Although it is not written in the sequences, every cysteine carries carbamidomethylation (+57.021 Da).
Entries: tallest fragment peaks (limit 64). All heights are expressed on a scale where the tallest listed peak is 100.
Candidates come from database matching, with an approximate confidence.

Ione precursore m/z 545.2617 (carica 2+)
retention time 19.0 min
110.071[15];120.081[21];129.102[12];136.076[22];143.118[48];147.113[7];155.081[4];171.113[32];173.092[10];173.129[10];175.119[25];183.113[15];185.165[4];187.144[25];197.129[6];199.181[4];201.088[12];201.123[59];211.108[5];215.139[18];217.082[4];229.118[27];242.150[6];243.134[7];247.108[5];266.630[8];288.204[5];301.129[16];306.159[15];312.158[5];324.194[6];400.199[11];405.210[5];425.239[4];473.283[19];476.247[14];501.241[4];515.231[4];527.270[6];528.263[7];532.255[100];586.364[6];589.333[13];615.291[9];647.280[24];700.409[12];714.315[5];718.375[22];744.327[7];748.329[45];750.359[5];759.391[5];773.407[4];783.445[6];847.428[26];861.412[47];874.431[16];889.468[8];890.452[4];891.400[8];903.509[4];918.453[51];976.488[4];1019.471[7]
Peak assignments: 175.119 (y(1)); 201.123 (a(2)); 211.108 (b(2)-H2O); 229.118 (b(2)); 266.630 (y(4)(2+)); 306.159 (y(2)); 324.194 (b(3)-H2O); 425.239 (b(4)-H2O); 515.231 (y(4)-NH3); 532.255 (y(4)); 647.280 (y(5)); 748.329 (y(6)); 861.412 (y(7))
Best hit: EVLTDPEMR - probable, 90%
Modifications: none; Mass error: -7.7 ppm; Explained intensity: 38%; Backbone bonds with an ion: 6 of 8; Order not fixed by the main ion series: E1-V2, P6-E7

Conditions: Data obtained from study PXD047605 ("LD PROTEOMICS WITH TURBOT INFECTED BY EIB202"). The sample originates from Scophthalmus maximus. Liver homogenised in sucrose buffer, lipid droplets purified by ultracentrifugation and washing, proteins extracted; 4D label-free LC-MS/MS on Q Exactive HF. Experimental condition: material: liver lipid droplets; time: 48 hours post-injection; treatment: PBS injection (control). Protein cleavage by trypsin. Run on Q Exactive HF, fragmented with HCD.